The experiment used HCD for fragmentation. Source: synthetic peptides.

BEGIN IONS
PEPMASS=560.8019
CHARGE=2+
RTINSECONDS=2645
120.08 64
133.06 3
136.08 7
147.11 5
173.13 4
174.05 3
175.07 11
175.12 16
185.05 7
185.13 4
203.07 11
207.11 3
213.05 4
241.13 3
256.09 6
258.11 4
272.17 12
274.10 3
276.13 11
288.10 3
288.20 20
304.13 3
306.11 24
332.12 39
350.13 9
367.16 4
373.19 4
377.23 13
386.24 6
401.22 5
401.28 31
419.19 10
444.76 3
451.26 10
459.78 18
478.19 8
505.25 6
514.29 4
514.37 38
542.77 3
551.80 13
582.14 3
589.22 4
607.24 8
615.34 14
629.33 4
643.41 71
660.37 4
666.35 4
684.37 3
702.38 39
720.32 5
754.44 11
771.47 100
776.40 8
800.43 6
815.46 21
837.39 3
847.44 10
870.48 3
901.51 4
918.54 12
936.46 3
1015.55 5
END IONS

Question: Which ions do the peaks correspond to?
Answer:
* 120.08 = F immonium
* 175.07 = a2
* 175.12 = y1
* 185.05 = b2-18
* 203.07 = b2
* 258.11 = int. QE
* 276.13 = int. FQ
* 288.20 = y2
* 332.12 = b3-18
* 350.13 = b3
* 377.23 = y6-18(2+)
* 386.24 = y6(2+)
* 401.28 = y3
* 451.26 = y7-17(2+)
* 459.78 = y7(2+)
* 478.19 = b4
* 514.37 = y4
* 551.80 = prec-18(2+)
* 589.22 = b5-18
* 607.24 = b5
* 643.41 = y5
* 720.32 = b6
* 754.44 = y6-17
* 771.47 = y6
* 901.51 = y7-17
* 918.54 = y7

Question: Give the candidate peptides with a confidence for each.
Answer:
* DSFQEIILR	99%

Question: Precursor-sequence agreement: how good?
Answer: The computed m/z is 560.8035; the error is therefore -2.8 ppm.

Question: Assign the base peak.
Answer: The peak at m/z 771.47 is the ion y6, which here means the last 6 residues (QEIILR), charge 1+.

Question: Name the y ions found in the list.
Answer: y1, y2, y3, y4, y5, y6 and y7.

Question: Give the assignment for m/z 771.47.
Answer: The peak at m/z 771.47 is the ion y6, which here means the last 6 residues (QEIILR), charge 1+.